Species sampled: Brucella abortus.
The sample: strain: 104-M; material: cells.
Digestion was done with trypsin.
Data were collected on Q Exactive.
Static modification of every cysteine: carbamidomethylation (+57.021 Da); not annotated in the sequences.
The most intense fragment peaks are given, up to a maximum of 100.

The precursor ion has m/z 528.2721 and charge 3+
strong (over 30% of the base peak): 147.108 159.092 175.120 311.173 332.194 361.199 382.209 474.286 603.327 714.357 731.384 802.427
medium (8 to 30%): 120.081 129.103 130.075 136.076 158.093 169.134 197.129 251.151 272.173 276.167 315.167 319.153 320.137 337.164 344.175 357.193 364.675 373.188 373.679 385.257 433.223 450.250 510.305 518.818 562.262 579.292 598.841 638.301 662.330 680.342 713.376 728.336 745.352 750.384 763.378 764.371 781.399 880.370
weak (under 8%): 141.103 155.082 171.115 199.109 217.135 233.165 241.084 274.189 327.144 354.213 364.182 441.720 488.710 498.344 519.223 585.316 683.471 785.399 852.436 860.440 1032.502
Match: QAHIETTAQEIWR
Confidence in the match: 99%
Other candidates: nothing close
Modified residues: none; Monoisotopic mass: 1581.7900 Da; Explained intensity: 57%; Bond coverage: 10 of 12; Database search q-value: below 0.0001; Protein: Cysteine synthase (BruAb1_1058, Q57D78); Protein's organism: Brucella abortus; Precursor neutral mass: 1581.794 Da
Fragment matches: y4 603.33 | y5 731.38 | y1 175.12 | y5-NH3 714.36 | y3 474.29 | y2 361.20 | y6 802.43 | imm W 159.09 | b3-NH3 320.14 | b3 337.16 | b7-H2O 763.38 | b7 781.40 | y5-H2O 713.38 | y5-H2O^2+ 357.19 | b6-H2O 662.33 | b4 450.25 | b5-NH3 562.26 | b5 579.29 | y2-NH3 344.18 | b4-NH3 433.22 | b3-H2O 319.15 | y1-NH3 158.09 | b7-NH3 764.37 | HI internal 251.15 | b6 680.34 | y6-NH3 785.40 | y4-H2O 585.32 | b8 852.44